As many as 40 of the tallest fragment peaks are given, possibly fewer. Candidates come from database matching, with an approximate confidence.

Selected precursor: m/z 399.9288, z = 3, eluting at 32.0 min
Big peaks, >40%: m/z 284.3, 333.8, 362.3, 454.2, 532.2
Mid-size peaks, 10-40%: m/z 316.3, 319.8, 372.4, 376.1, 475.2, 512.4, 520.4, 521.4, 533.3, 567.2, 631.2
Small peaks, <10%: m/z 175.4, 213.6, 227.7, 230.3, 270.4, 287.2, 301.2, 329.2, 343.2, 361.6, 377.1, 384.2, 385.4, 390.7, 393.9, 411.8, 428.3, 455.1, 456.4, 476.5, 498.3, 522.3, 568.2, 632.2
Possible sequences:
1. [TMT6plex]-SHLVGVK[TMT6plex], probability 0.98
Precursor error: -0.1 ppm | Share of listed intensity explained: 70% | Bond coverage: 5 of 6 | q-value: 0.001 | Source protein: Protein transport protein Sec16A (SEC16A, O15027) | Protein positions: 616-622 | Neutral mass: 1196.765 Da | Residues the ladder does not order: S1-H2
Ion assignments: 376.1 [y1], 475.2 [y2], 532.2 [y3], 631.2 [y4], 316.3 [y4++], 454.2 [b2], 567.2 [b3], 284.3 [b3++], 333.8 [b4++], 362.3 [b5++], 411.8 [b6++], 377.1 [y1 iso1], 455.1 [b2 iso1], 533.3 [y3 iso1], 568.2 [b3 iso1], 632.2 [y4 iso1]

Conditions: organism=Homo sapiens. The proteins had been digested by trypsin. The measurements used Orbitrap Fusion Lumos as the mass spectrometer and CID for fragmentation. Expect fragment mass errors of up to 0.5 m/z.